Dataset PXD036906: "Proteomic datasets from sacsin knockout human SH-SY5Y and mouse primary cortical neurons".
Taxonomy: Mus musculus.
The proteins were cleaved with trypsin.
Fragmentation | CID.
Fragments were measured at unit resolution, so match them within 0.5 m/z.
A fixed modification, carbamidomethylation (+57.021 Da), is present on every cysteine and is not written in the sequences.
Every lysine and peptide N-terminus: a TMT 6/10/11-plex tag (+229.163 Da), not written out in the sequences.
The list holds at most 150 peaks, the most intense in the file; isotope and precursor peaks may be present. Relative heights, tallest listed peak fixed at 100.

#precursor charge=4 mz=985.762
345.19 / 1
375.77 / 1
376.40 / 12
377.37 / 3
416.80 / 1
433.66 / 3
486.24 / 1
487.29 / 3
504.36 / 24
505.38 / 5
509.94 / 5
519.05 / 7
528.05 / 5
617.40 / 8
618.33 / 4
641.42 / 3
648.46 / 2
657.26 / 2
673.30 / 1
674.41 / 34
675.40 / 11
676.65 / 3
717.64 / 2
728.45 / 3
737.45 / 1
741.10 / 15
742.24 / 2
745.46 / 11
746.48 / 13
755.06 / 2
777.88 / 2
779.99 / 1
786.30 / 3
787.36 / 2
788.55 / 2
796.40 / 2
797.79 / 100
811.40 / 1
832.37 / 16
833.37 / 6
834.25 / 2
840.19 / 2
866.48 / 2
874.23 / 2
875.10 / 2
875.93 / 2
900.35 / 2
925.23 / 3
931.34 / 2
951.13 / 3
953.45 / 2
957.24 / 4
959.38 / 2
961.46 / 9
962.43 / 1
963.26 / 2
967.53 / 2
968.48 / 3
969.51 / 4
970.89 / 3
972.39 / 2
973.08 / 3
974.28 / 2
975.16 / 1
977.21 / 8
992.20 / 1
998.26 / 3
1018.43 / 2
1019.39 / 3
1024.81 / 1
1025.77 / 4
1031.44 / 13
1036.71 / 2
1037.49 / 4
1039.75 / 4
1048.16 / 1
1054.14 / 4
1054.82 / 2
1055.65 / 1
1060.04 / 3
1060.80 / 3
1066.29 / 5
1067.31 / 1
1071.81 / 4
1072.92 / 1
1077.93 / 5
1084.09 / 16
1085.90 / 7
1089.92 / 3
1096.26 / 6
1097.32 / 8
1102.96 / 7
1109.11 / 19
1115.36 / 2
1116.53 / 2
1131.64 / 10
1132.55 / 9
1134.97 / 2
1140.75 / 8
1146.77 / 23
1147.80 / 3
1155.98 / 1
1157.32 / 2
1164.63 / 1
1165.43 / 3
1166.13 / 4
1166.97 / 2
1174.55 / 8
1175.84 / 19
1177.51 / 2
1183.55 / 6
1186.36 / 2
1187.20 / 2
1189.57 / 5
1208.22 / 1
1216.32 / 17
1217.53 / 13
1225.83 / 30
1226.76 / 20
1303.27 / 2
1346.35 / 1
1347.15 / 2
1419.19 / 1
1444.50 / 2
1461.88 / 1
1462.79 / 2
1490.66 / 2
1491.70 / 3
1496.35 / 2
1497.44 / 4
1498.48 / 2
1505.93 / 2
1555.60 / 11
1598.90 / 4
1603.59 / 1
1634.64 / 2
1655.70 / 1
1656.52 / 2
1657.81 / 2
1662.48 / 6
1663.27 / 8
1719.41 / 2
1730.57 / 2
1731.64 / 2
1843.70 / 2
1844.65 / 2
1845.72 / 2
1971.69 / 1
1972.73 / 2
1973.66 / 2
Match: DVHTALSTPGSGQLPGTNDLASTPGSGSSSVSAGLQK (firm, 99%)
Mods: only the fixed ones | Molecular formula: C160[13C]8H277N45[15N]2O61 | Calculated monoisotopic mass: 3939.0227 Da | Bonds covered: 15 of 36 | Organism: Mus musculus | Measured neutral mass: 3939.019 Da | Residues whose order the peaks leave open: D1-L6, S7-Q13, P15-G16, T17-D19, S22-T23, P24-S29, S30-V31
Peak assignments: 797.79 is b14++; 674.41 is y4; 1225.83 is b23++; 504.36 is y2; 832.37 is y6; 741.10 is b13++; 376.40 is y1; 675.40 is y4 iso1; 745.46 is y5; 1131.64 is b21++; 1097.32 is y21++; 617.40 is y3; 833.37 is y6 iso1; 1096.26 is b20++; 1662.48 is b34++; 509.94 is y8++; 505.38 is y2 iso1; 1039.75 is b19++; 618.33 is y3 iso1; 487.29 is y2-NH3; 728.45 is y5-NH3; 866.48 is b6; 1462.79 is b13-H2O